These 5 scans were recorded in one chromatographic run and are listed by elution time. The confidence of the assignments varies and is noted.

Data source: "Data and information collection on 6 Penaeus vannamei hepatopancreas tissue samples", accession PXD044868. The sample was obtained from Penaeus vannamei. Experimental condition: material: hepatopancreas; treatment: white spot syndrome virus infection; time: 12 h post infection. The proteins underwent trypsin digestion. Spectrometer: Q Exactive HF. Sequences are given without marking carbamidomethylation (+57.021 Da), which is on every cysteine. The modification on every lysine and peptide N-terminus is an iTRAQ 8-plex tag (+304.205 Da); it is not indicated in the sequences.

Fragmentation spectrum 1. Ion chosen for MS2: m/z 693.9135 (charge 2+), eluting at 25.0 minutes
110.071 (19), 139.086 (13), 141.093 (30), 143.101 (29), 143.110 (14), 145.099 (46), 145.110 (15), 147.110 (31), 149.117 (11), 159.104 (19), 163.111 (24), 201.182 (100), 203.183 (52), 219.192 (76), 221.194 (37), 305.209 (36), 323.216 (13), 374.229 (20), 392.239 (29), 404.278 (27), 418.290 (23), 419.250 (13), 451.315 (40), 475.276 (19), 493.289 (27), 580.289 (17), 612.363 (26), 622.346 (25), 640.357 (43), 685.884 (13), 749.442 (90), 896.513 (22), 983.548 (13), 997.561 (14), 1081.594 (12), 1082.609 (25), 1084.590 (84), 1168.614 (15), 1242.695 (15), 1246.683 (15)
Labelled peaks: {"y1 +K": 451.315, "y5": 896.513, "y6 +S": 983.548, "b1 +V": 404.278}
Top candidate: VSGPYQK, 45% or none of these, 55%
Neutral mass: 1385.812 Da

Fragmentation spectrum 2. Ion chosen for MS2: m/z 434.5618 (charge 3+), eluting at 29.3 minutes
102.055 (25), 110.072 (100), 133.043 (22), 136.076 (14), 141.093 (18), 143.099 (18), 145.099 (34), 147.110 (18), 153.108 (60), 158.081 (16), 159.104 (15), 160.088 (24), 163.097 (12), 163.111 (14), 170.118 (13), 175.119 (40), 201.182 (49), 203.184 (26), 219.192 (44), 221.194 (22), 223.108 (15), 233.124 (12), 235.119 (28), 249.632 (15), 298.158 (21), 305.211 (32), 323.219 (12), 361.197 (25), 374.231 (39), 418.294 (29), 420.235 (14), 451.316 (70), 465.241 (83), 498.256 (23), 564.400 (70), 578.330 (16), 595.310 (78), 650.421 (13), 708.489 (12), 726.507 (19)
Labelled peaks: {"y1 +R": 175.119, "y4 +LFC": 595.310, "y4^2+": 298.158, "b1 +C": 465.241, "b2 +L": 578.330, "imm. E": 102.055, "imm. C(cam)": 133.043}
Top candidate: CLELFCR, 35% or none of these, 65%
Neutral mass: 1300.664 Da

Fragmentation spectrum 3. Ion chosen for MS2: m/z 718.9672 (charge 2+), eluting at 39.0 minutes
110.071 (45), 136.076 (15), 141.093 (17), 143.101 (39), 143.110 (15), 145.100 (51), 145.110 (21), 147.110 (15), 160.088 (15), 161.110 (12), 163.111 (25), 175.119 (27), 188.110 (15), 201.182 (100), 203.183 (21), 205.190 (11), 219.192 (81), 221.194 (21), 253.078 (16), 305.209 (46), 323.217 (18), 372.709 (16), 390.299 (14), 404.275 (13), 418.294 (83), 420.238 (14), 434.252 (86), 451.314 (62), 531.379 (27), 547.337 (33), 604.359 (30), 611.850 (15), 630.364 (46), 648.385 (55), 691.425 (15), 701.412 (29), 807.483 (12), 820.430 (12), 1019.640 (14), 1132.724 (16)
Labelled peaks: {"y1 +K": 451.314, "y5": 807.483, "y7 +IV": 1019.640, "b1 +I": 418.294, "b2 +I": 531.379, "a1": 390.299, "tag ion": 305.209}
Top candidate: IIVGDAIK, 50% or none of these, 50%
Neutral mass: 1435.920 Da

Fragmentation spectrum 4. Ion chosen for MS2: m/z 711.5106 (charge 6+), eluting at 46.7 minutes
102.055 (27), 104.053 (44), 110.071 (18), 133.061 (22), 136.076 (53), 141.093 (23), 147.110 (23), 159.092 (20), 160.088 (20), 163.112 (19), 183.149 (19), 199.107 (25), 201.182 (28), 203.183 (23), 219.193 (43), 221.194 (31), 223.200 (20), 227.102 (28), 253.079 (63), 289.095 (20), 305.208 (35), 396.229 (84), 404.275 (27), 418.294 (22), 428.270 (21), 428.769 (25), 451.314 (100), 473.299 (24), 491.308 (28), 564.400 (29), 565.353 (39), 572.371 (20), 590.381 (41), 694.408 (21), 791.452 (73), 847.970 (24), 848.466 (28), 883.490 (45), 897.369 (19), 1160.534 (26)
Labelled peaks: {"y1 +K": 451.314, "y3 +GG": 565.353, "y4 +E": 694.408, "y5 +P": 791.452, "y5^2+": 396.229, "b1 +V": 404.275, "b2 +S": 491.308, "b3 +V": 590.381, "b2-H2O": 473.299, "b3-H2O": 572.371, "int PE-CO": 199.107, "int PE": 227.102, "int CAG": 289.095, "imm. E": 102.055, "imm. M": 104.053, "imm. Y": 136.076, "tag ion": 305.208}
Top candidate: VSVPIVSDDECRDAYGQSDIEDSMICAGVPEGGK, 60% or none of these, 40%
Neutral mass: 4263.020 Da

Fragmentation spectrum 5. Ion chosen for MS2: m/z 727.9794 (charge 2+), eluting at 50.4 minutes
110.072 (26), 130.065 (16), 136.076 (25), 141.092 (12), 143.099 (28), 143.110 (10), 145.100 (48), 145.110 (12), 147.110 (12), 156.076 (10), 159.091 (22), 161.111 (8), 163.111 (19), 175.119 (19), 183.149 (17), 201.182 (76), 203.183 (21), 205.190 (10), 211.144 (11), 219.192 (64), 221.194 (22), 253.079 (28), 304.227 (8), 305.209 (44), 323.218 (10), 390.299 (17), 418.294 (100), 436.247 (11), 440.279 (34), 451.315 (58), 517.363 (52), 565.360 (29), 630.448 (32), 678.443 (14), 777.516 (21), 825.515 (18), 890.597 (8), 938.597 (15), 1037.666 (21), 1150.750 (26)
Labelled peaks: {"y1 +K": 451.315, "y3 +NI": 678.443, "y4 +F": 825.515, "y5 +L": 938.597, "y6 +V": 1037.666, "b1 +I": 418.294, "b2 +V": 517.363, "b3 +L": 630.448, "b4 +F": 777.516, "a1": 390.299}
Top candidate: IVLFNIK, 55% or IVLFINK, 20% or none of these, 25%
Neutral mass: 1453.944 Da